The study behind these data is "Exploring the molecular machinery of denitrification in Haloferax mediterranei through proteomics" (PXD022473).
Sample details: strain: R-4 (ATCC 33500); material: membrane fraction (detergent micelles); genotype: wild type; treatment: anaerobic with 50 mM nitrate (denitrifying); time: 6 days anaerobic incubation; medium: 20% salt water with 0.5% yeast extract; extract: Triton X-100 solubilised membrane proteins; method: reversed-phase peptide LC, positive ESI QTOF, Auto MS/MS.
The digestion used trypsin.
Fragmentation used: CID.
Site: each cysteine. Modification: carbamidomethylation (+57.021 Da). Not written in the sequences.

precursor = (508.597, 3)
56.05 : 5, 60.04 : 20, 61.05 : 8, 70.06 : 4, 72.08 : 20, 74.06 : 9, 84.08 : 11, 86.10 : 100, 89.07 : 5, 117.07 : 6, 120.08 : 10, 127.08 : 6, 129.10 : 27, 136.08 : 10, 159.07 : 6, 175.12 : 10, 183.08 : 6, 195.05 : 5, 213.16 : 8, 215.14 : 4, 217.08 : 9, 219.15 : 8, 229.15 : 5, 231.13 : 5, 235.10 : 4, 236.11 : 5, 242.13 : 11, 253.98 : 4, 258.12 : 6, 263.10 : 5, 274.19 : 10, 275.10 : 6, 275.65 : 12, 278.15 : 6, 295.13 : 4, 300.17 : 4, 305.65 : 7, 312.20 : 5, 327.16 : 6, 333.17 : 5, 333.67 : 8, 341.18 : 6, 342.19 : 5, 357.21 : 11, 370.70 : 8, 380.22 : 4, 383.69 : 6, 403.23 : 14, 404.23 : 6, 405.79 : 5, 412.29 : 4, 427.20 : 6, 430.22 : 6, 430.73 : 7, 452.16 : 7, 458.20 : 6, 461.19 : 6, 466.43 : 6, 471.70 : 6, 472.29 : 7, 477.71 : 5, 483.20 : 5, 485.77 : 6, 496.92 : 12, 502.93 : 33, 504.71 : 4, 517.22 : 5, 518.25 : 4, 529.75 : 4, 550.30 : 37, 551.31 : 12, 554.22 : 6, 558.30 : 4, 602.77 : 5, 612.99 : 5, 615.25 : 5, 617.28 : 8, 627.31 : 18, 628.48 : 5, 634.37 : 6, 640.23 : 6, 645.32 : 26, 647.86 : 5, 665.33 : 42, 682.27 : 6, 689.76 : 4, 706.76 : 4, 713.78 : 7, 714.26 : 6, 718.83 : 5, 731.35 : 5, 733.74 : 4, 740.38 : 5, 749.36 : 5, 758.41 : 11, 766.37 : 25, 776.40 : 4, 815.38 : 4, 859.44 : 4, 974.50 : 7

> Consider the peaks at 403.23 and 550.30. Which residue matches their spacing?
The observed gap, 147.07, agrees with the residue mass of phenylalanine (F), 147.07.

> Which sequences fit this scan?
{"KLDSGGSLTDFEVR": "99%"}

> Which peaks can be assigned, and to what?
60.04 is immonium S | 72.08 is immonium V | 74.06 is immonium T | 84.08 is immonium K-NH3 | 86.10 is immonium L/I | 120.08 is immonium F | 175.12 is y1 | 215.14 is int(LT) | 217.08 is int(TD) | 242.13 is b5-H2O^2+ | 263.10 is int(DF) | 274.19 is y2 | 275.65 is y4^2+ | 333.17 is y5^2+ | 357.21 is b3 | 370.70 is b8-H2O^2+ | 383.69 is y6^2+ | 403.23 is y3 | 430.22 is b9^2+ | 502.93 is precursor-NH3^3+ | 550.30 is y4 | 558.30 is b6 | 617.28 is b12-NH3^2+ | 627.31 is b7-H2O | 645.32 is b7 | 665.33 is y5 | 749.36 is y6-NH3 | 758.41 is b8 | 766.37 is y6 | 859.44 is b9 | 974.50 is b10

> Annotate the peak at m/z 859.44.
m/z 859.44 corresponds to b9, i.e. the first 9 residues (KLDSGGSLT), charge 1+.

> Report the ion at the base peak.
Ion: immonium L/I. m/z: 86.10. Corresponds to the immonium ion of leucine or isoleucine.

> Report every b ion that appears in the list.
b3, b6, b7, b8, b9 and b10.

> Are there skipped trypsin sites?
1; cleavage was missed after K1.